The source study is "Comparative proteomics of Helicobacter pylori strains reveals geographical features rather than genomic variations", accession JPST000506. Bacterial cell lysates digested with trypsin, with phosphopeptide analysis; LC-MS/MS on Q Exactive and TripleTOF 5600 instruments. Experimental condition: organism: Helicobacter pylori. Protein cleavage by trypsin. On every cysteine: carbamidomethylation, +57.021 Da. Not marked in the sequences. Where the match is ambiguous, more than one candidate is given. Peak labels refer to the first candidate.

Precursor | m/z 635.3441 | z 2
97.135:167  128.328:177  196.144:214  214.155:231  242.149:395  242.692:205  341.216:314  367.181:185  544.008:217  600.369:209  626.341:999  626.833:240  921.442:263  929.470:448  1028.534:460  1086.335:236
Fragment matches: 929.47: y8, 1028.53: y9 +V, 242.15: b2 +QL, 341.22: b3 +V, 214.16: a2, 626.34: precursor-18(2+), 626.83: precursor-17(2+)
ID: QLVTTDNHITK
P(correct): 0.60
Other candidates: something else [0.40]
Neutral mass: 1268.674 Da